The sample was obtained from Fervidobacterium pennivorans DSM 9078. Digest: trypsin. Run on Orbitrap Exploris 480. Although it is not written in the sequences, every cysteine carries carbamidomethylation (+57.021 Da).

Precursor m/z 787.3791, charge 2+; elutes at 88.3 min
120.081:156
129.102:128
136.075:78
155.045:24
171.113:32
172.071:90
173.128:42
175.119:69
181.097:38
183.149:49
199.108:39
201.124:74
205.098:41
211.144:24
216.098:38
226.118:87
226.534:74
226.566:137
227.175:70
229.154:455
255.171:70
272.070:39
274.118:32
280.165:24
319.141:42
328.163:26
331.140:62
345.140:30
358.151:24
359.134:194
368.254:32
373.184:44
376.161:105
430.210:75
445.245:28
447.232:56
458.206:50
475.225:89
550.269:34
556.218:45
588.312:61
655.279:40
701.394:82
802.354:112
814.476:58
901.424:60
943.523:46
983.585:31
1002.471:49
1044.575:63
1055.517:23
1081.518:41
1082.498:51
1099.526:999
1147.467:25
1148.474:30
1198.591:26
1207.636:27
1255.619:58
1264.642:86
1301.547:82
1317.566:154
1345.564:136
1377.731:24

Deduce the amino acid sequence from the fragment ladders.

The neutral mass is 1572.744 Da for the 2+ precursor at m/z 787.3791.

Series: y; read from: C-terminus; start: water plus a proton (19.018):
y1 175.119: +156.101 = R
y? 556.218: +381.099 = an unread stretch
y? 655.279: +99.061 = V
y? 802.354: +147.075 = F
y? 901.424: +99.070 = V
y? 1002.471: +101.047 = T
y? 1099.526: +97.055 = P
y? 1198.591: +99.065 = V
y? 1255.619: +57.028 = G
Going from the last y ion to the whole peptide (MH+): 318.13 = an unread stretch

The b-ion series, read from the N-terminus, with a start of 1.007 (one proton):
b2 172.071: +171.064 = maybe G + N; order not shown
b3 319.141: +147.070 = F
b4 376.161: +57.020 = G
b5 475.225: +99.064 = V

That gives {171.064}FGVPTVFV{381.099}R; these steps do not settle the rest.

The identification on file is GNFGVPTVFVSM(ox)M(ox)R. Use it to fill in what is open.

171.064 Da is GN, whose residues add up to 171.064.
381.099 Da is SM(ox)M(ox), whose residues add up to 381.103.
Calculated mass 1572.743 Da; observed 1572.744 Da.

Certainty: almost certain, 99%
Assigned peaks:
175.119 y1
556.218 y4
655.279 y5
802.354 y6
901.424 y7
1002.471 y8
1099.526 y9
550.269 y9²⁺
1198.591 y10
1255.619 y11
172.071 b2
319.141 b3
376.161 b4
475.225 b5
1081.518 y9-H2O
1082.498 y9-NH3
155.045 b2-NH3
358.151 b4-H2O
359.134 b4-NH3
458.206 b5-NH3
447.232 a5
171.113 PT-CO internal
173.128 TV-CO internal
181.097 PT-H2O internal
199.108 PT internal
201.124 TV internal
205.098 FG internal
445.245 PTVF internal
120.081 Imm-F
Likely co-fragmented peptide: KLGGAKLDTVIGYTEILLNGER [z=3] - y5 588.312, y6 701.394, y7 814.476, y8 943.523, b10 983.585, y10 1207.636, y11 1264.642, y12 1377.731